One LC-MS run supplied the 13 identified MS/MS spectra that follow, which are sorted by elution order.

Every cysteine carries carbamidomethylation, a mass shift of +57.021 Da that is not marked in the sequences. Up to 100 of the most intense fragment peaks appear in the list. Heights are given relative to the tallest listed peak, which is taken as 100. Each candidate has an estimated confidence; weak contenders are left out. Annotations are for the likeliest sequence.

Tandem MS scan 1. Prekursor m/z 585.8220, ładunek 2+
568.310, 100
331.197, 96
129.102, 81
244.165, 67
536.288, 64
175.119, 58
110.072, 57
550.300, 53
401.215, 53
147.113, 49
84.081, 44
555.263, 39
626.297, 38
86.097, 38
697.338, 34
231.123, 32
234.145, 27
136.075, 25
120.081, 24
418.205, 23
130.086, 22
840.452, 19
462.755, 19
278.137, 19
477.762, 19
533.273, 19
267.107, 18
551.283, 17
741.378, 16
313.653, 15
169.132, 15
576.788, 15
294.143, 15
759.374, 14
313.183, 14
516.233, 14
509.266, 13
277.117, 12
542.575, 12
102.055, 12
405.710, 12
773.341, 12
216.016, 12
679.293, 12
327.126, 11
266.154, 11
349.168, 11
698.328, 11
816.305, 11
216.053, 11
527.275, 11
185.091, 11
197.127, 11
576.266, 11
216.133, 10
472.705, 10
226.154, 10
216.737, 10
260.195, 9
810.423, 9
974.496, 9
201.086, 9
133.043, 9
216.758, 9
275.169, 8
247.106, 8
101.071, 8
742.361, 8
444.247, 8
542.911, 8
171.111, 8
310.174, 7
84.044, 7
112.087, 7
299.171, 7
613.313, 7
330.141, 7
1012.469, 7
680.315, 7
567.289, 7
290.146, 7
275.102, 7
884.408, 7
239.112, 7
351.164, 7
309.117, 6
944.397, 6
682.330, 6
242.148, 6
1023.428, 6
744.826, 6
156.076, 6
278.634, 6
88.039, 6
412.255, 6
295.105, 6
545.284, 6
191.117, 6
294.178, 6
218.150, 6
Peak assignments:
331.197  y(3)
129.102  y(1)-H2O
536.288  y(10)^2
147.113  y(1)
84.081  K-NH3 immonium
234.145  y(2)
130.086  y(1)-NH3
840.452  b(8)
741.378  y(7)-H2O
169.132  a(2)
759.374  y(7)
313.183  y(3)-H2O
509.266  b(5)-H2O
266.154  b(3)-H2O
527.275  b(5)
197.127  b(2)
216.133  y(2)-H2O
974.496  y(9)
742.361  y(7)-NH3
444.247  y(8)^2
88.039  D immonium
412.255  b(4)
545.284  y(5)
Interpretation: VPSKDVVDPSK
Confidence: very high, 99%
Residues whose order the peaks leave open: V7-D8

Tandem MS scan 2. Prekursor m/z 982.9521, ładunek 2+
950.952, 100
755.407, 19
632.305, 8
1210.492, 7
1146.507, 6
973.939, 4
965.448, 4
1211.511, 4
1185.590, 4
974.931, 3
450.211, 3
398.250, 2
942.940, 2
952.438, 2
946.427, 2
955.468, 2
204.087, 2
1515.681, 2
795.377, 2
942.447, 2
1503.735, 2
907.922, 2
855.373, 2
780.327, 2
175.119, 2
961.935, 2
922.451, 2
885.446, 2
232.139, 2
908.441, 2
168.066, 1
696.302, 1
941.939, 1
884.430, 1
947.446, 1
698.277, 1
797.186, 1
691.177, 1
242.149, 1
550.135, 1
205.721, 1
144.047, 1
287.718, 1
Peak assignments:
950.952  precursor-CH4SO^2
755.407  b(6)
1210.492  y(11)
973.939  precursor-H2O^2
1185.590  b(10)
450.211  y(4)
398.250  b(3)
955.468  b(8)
1515.681  b(13)
780.327  y(7)
175.119  y(1)
232.139  y(2)
884.430  b(7)
242.149  b(2)
Interpretation: LQRELDEATESNEAM[Oxidation]GR
Confidence: very high, 99%
Residues whose order the peaks leave open: L1-Q2, E4-D6, T9-E10, S11-E13, A14-M15

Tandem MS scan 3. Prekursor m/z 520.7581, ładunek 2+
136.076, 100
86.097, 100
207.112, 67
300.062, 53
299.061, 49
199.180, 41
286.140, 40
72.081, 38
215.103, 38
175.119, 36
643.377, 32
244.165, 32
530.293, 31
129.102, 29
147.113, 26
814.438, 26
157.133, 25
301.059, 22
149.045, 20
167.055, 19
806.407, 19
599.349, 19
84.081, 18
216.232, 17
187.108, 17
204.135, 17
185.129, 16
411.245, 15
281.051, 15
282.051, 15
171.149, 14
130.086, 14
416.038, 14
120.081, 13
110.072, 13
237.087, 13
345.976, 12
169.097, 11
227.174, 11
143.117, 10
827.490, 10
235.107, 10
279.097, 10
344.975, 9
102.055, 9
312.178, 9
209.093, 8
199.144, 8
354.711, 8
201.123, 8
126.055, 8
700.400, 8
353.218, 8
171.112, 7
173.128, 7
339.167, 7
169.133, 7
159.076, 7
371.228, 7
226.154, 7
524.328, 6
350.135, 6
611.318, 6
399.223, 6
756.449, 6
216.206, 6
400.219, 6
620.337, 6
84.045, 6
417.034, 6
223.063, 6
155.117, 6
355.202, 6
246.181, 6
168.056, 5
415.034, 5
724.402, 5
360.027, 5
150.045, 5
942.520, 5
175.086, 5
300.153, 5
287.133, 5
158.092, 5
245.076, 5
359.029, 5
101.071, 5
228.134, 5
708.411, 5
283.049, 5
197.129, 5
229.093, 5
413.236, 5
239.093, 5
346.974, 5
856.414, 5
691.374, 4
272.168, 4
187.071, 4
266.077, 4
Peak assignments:
136.076  Y immonium
86.097  L/I immonium
207.112  a(2)
72.081  V immonium
129.102  y(1)-H2O
147.113  y(1)
806.407  y(7)
84.081  K-NH3 immonium
130.086  y(1)-NH3
235.107  b(2)
350.135  b(3)
620.337  y(5)
246.181  y(2)
691.374  y(6)
Interpretation: AYDATCLVK
Confidence: very high, 99%
Residues whose order the peaks leave open: A1-Y2, T5-L7

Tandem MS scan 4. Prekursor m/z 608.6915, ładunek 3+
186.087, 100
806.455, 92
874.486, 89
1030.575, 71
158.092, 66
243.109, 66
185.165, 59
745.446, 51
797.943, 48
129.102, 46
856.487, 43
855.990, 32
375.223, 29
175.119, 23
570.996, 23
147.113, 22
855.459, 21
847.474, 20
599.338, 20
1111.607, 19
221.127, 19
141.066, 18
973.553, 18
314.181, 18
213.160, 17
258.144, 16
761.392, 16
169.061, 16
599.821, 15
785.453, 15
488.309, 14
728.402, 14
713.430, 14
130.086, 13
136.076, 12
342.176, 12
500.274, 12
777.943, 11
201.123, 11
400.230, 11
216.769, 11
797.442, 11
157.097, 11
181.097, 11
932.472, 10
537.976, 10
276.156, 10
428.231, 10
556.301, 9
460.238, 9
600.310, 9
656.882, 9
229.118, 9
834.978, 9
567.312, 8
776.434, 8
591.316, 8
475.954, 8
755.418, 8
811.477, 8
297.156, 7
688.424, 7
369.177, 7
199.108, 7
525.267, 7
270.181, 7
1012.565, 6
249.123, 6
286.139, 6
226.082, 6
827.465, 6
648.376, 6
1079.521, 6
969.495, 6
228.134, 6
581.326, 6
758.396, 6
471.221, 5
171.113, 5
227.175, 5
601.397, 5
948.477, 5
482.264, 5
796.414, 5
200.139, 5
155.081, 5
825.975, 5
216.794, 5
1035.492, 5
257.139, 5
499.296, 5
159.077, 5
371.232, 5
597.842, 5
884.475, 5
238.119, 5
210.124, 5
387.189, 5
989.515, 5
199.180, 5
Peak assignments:
806.455  y(14)^2
158.092  y(1)-NH3
185.165  a(2)
797.943  y(14)-NH3^2
856.487  y(15)^2 M+1
855.990  y(15)^2
175.119  y(1)
570.996  y(15)^3
847.474  y(15)-NH3^2
973.553  b(9)
213.160  b(2)
713.430  y(12)^2
777.943  y(13)^2
797.442  y(14)-H2O^2
537.976  y(14)^3
656.882  y(11)^2
270.181  b(3)
286.139  int VGE
648.376  y(11)-NH3^2
482.264  y(4)-NH3
499.296  y(4)
597.842  y(10)-NH3^2
Interpretation: IVGELTGFRPVRPQVR
Confidence: very high, 99%
Residues whose order the peaks leave open: T6-R9, P10-R12, P13-V15
Probable co-eluting peptide: NAGVEGSLIVEK [z=2] - y(1) 147.113, b(2) 186.087, b(3) 243.109, y(2) 276.156, b(4) 342.176, y(3) 375.223, b(5) 471.221, y(4) 488.309, y(6) 688.424, y(7) 745.446, y(8) 874.486, y(10) 1030.575

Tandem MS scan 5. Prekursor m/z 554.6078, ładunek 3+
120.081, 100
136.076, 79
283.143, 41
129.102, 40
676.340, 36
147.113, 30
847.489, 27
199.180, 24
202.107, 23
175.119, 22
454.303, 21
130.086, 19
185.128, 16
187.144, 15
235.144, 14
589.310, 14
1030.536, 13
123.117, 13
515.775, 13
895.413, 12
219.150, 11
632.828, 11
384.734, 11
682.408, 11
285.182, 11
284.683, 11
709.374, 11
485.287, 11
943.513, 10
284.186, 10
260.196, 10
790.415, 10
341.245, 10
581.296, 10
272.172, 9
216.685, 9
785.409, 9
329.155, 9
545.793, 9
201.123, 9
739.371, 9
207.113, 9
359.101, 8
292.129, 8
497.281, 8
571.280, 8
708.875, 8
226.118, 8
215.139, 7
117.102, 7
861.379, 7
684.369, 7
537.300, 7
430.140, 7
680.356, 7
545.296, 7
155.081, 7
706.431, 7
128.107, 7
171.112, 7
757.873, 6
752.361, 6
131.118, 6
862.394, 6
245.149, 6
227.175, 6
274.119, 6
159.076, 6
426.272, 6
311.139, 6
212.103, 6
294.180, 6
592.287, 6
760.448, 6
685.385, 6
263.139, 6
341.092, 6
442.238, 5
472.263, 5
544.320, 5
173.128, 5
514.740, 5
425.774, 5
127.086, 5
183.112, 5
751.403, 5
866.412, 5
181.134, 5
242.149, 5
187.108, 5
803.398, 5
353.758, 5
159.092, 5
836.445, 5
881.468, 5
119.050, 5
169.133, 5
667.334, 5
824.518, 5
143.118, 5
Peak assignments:
120.081  F immonium
136.076  Y immonium
283.143  a(2)
676.340  y(13)^2
175.119  y(1)
589.310  y(11)^2
1030.536  y(10)
515.775  y(10)^2
632.828  y(12)^2
943.513  y(9)
272.172  y(2)
292.129  int FSG
497.281  y(4)
757.873  y(14)^2
274.119  int FSG-H2O
311.139  b(2)
472.263  y(9)^2
667.334  y(13)-H2O^2
Interpretation: FYSSFSGGFKGPQPR
Confidence: very high, 99%
Residues whose order the peaks leave open: G7-G11, P12-Q13

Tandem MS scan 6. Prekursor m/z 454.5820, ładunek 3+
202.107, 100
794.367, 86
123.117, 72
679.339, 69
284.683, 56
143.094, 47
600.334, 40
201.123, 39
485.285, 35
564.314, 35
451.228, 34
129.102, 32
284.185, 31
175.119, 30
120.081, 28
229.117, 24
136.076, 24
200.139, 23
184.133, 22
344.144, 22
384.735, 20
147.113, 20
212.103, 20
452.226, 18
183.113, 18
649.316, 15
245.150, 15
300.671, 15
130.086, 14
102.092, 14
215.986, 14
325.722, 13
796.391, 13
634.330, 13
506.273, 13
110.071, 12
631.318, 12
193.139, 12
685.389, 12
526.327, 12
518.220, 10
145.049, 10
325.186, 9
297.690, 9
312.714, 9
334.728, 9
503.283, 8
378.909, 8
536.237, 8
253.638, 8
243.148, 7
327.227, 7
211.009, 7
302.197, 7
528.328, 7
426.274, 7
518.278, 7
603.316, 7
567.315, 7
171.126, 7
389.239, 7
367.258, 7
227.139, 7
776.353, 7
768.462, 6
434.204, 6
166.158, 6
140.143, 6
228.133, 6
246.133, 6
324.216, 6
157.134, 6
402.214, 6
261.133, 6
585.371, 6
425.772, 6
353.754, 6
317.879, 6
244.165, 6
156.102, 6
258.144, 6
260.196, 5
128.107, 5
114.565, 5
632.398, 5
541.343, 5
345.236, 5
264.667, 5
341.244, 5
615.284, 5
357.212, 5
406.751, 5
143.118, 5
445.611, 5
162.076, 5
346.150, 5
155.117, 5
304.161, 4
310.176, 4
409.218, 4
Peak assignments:
600.334  y(5)
129.102  y(1)-H2O
136.076  Y immonium
147.113  y(1)
649.316  b(5)
300.671  y(5)^2
130.086  y(1)-NH3
518.220  b(4)-H2O
503.283  y(4)
536.237  b(4)
389.239  y(3)
258.144  y(2)-H2O
357.212  y(6)^2
Interpretation: EYKDIIPNIEK
Confidence: high, 90%
Residues whose order the peaks leave open: E1-D4, I9-E10
Probable co-eluting peptide: IDDIFER [z=2] - y(1) 175.119, b(2) 229.117, y(2) 304.161, b(3) 344.144, y(3) 451.228, y(4) 564.314, y(5) 679.339, y(6) 794.367

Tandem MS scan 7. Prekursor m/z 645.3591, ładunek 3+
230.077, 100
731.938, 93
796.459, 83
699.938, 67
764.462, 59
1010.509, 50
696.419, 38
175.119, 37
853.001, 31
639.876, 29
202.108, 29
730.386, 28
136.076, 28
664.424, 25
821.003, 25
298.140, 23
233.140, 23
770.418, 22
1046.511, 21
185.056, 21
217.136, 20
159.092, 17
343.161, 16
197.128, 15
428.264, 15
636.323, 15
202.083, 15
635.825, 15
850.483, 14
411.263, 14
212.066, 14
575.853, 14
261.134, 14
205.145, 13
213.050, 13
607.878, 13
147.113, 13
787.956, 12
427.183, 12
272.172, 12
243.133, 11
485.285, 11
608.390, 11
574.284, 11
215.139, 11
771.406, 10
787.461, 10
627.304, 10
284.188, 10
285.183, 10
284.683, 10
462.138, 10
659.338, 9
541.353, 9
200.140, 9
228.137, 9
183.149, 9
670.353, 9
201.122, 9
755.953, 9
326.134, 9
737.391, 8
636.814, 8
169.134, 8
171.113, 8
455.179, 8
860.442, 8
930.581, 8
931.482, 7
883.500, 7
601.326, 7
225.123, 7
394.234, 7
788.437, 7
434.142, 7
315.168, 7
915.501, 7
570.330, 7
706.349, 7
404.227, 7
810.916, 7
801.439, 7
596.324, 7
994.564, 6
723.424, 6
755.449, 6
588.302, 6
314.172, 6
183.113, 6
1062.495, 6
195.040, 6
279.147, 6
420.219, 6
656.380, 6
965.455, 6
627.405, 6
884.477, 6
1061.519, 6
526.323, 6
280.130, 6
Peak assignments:
230.077  b(2)
731.938  y(12)^2
796.459  y(13)^2
699.938  y(12)-CH4SO^2
764.462  y(13)-CH4SO^2
696.419  y(11)^2
175.119  y(1)
853.001  y(14)^2
639.876  y(10)^2
664.424  y(11)-CH4SO^2
821.003  y(14)-CH4SO^2
343.161  b(3)
202.083  a(2)
212.066  b(2)-H2O
575.853  y(9)^2
213.050  b(2)-NH3
607.878  y(10)-CH4SO^2
787.956  y(13)-H2O^2 M+1
787.461  y(13)-H2O^2
326.134  b(3)-NH3
455.179  b(4)-NH3
315.168  a(3)
723.424  y(12)-NH3^2
314.172  int LEA
Interpretation: DNLEALQRPM[Oxidation]LLHLVR
Confidence: high, 90%
Residues whose order the peaks leave open: D1-N2, R8-V15

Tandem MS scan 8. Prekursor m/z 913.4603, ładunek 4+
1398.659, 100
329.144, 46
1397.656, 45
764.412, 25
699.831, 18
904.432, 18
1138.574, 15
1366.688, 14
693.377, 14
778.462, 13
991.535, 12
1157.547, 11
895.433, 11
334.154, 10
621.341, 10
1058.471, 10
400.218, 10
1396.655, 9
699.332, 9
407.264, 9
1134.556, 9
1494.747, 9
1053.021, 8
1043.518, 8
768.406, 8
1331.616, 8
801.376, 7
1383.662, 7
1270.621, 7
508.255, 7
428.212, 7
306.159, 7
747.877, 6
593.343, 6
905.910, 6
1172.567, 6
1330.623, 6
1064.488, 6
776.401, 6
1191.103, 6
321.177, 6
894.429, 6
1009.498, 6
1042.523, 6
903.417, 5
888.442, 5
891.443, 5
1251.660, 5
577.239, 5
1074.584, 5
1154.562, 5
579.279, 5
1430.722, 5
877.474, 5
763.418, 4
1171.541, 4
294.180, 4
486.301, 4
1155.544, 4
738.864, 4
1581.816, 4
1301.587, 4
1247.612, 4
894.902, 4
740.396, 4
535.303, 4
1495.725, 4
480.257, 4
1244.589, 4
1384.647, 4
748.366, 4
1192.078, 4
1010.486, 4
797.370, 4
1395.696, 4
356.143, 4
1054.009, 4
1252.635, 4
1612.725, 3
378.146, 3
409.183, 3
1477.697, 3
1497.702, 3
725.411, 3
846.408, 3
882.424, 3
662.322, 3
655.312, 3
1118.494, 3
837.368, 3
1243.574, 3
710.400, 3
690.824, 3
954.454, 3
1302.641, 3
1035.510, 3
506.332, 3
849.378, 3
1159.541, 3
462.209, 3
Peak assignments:
1366.688  b(13)-NH3
1157.547  b(11)
1058.471  b(10)
1134.556  y(19)^2
1494.747  y(26)-NH3^2
1053.021  y(18)^2
1270.621  b(12)
1064.488  b(28)^3
1191.103  y(20)^2
1009.498  y(17)^2
888.442  y(15)^2
1155.544  b(21)-H2O^2
1581.816  y(13)
1252.635  b(12)-H2O
1035.510  b(19)^2
Interpretation: YPSSNPESPVVILYSEIGHEEFSNIHHQLISK
Confidence: high, 90%
Residues whose order the peaks leave open: Y1-V10, E16-I17, G18-H19, E20-Q28, L29-K32
Probable co-eluting peptide: FWQDLM[Oxidation]NIAGTTLSSK [z=2] - y(3) 321.177, b(2) 334.154, b(3) 462.209, y(5) 535.303, b(4) 577.239, y(7) 693.377, y(8) 764.412, y(10) 991.535, y(11) 1138.574, y(12) 1251.660

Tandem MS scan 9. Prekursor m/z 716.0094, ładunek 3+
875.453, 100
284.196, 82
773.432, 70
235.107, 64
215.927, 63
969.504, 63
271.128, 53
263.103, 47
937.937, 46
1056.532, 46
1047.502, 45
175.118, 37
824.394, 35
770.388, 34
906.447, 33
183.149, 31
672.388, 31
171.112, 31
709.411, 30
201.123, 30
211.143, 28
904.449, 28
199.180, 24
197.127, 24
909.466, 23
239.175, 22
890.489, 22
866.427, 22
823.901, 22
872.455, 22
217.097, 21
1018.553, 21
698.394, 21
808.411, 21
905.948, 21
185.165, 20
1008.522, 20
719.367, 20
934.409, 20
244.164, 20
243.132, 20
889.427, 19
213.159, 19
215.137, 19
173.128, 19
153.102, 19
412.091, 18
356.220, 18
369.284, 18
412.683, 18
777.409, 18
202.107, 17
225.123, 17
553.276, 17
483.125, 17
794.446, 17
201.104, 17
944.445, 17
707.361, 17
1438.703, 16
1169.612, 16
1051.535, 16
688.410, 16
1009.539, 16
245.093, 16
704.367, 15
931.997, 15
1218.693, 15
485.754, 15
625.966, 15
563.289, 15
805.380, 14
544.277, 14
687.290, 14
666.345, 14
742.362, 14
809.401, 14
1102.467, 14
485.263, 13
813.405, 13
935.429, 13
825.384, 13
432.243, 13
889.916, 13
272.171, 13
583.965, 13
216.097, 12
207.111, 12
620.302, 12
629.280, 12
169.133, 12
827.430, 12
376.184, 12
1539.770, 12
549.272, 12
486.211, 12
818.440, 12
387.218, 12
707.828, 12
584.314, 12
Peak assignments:
773.432  y(6)
937.937  y(15)^2
175.118  y(1)
906.447  y(15)-CH4SO^2 M+1
823.901  y(13)^2
217.097  y(3)-NH3^2
905.948  y(15)-CH4SO^2
889.427  y(14)^2
1051.535  y(8)
563.289  y(4)
687.290  b(12)^2
825.384  b(8)-H2O
387.218  y(6)^2
Interpretation: GDVPMTEIDHFMPLLM[Oxidation]QR
Confidence: high, 90%
Residues whose order the peaks leave open: G1-V3, T6-H10, F11-M12, P13-L14, L15-Q17

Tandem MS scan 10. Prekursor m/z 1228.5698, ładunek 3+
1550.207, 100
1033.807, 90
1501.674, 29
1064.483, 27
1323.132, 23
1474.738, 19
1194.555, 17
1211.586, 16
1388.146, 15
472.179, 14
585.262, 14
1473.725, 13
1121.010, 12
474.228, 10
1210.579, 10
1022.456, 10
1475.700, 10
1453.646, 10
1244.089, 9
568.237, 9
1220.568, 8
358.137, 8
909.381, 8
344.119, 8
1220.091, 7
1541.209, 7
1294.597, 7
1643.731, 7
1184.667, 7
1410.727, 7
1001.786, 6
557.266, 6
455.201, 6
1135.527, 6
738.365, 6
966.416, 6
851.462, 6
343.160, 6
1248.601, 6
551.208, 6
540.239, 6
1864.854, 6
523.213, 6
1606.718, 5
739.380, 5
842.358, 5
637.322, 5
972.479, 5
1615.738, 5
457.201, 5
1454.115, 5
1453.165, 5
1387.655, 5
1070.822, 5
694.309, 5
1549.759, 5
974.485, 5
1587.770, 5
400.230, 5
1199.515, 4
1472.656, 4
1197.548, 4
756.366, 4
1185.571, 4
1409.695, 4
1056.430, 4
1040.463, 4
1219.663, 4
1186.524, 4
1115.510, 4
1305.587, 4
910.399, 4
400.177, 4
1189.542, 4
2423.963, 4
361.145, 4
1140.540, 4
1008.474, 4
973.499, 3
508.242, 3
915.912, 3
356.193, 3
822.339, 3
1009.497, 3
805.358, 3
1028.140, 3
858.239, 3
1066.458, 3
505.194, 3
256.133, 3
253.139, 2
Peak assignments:
1550.207  y(27)^2
1501.674  y(26)^2
1064.483  y(18)^2
1323.132  y(23)^2
1194.555  y(20)^2
1388.146  y(24)^2 M+1
585.262  b(6)
1121.010  y(19)^2
1244.089  y(21)^2
568.237  b(6)-NH3
358.137  int DGGQ
344.119  int NDGG
1541.209  y(27)-H2O^2
1294.597  y(22)^2
557.266  a(6)
966.416  y(16)^2
343.160  b(3)
842.358  y(14)^2
457.201  b(5)
1453.165  y(25)^2
1387.655  y(24)^2
400.230  y(4)
1185.571  y(20)-H2O^2
910.399  b(9)
400.177  b(4)
915.912  y(15)^2
Interpretation: INDGGQPPMEGTVFLPVTFCQCVEGSCFRPAGR
Confidence: very high, 99%
Residues whose order the peaks leave open: I1-D3, P16-V17, C20-R29, P30-R33

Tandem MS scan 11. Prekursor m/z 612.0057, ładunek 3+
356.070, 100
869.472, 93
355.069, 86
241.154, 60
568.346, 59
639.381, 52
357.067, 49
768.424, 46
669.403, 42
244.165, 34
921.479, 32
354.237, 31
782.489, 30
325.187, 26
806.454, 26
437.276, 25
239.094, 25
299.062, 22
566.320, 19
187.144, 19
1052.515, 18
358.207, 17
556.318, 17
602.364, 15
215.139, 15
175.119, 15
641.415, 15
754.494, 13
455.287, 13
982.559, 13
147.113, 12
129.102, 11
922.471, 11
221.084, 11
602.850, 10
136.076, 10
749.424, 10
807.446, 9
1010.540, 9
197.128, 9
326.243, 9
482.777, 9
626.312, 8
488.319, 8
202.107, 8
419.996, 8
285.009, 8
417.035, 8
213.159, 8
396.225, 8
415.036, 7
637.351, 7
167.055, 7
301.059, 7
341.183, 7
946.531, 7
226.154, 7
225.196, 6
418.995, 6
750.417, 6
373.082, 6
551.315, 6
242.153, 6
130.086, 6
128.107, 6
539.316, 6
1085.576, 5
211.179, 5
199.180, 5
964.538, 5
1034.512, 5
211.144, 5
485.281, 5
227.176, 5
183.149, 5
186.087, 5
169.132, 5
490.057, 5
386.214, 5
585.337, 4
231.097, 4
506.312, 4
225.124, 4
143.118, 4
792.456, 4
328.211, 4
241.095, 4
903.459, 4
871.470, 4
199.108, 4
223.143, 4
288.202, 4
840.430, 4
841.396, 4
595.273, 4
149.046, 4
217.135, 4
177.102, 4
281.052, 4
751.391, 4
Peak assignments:
669.403  b(6)
921.479  y(8)
782.489  b(7)
806.454  y(7)
1052.515  y(9)
556.318  b(5)
602.364  y(5)
175.119  y(1)
754.494  a(7)
749.424  y(6)
1010.540  b(9)-H2O
488.319  y(4)
1085.576  b(10)
1034.512  y(9)-H2O
386.214  b(3)
585.337  y(5)-NH3
903.459  y(8)-H2O
288.202  y(2)
Interpretation: RTQLGLLMDGFNSLLR
Confidence: very high, 99%
Residues whose order the peaks leave open: R1-Q3, L4-G5, S13-L14

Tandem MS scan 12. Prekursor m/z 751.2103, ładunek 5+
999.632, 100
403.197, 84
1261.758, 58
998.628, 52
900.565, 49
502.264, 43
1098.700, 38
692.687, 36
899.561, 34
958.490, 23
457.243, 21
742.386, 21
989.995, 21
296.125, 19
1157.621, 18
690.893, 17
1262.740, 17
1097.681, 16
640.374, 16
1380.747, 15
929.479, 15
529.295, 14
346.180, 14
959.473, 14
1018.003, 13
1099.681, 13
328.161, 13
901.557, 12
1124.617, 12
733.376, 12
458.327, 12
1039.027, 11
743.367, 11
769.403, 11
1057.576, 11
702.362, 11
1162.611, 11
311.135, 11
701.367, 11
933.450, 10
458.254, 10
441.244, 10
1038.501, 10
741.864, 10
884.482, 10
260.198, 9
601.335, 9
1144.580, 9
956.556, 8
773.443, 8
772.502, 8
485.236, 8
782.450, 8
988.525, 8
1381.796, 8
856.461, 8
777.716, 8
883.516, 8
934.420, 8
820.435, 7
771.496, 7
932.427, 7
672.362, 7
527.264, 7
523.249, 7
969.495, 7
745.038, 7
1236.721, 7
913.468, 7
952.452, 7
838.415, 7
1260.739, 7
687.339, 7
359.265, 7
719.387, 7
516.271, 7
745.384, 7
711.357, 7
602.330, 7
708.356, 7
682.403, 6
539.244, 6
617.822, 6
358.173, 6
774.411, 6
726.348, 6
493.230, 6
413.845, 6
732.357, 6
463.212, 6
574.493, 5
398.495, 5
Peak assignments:
692.687  y(19)^3
989.995  y(18)^2
328.161  b(3)
769.403  y(14)^2
1057.576  b(20)^2
311.135  b(3)-NH3
701.367  y(7)
441.244  b(4)
773.443  b(15)-H2O^2
782.450  b(15)^2
952.452  y(9)
838.415  y(8)
Interpretation: QAQIPLAAVIKPFADIPPNETPLYLVNHGESGPVR
Confidence: high, 90%
Residues whose order the peaks leave open: Q1-Q3, P5-D15, P18-E20, P22-V26, G29-R35

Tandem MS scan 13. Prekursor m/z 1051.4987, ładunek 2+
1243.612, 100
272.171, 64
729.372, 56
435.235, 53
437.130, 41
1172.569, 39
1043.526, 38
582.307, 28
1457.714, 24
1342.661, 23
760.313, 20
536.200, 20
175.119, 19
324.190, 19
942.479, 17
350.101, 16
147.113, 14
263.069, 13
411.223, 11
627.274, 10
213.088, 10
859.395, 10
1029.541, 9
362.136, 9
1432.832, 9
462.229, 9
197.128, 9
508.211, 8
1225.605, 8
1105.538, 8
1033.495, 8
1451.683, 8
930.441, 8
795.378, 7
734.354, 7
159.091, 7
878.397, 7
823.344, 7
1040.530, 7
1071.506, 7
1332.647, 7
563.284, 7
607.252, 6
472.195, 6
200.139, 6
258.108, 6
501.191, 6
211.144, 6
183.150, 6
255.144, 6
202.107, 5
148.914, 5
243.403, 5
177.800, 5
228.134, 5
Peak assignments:
1243.612  y(10)
272.171  y(2)
729.372  y(5)
435.235  y(3)
437.130  int SSM[Oxidation]D
1172.569  y(9)
1043.526  y(8)
582.307  y(4)
1457.714  y(12)
1342.661  y(11)
760.313  b(7)
175.119  y(1)
324.190  b(3)
942.479  y(7)
350.101  int SM[Oxidation]D
263.069  int M[Oxidation]D
411.223  b(4)
627.274  b(6)-H2O
859.395  b(8)
362.136  int M[Oxidation]DV
197.128  a(2)
1225.605  y(10)-H2O
930.441  b(9)
255.144  y(2)-NH3
Interpretation: [Gln->pyro-Glu]-QLVSSM[Oxidation]DVAETNVFFYPR
Confidence: very high, 99%
Residues whose order the peaks leave open: Q1-V3, S5-M6, N12-V13

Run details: The origin of the sample is Mus musculus. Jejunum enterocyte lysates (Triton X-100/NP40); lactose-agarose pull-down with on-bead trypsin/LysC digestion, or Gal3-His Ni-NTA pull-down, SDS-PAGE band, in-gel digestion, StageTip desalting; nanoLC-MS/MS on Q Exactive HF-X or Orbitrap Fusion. The sample: strain: C57BL/6; material: jejunum enterocytes. Cleaved with trypsin. Dissociation method: HCD.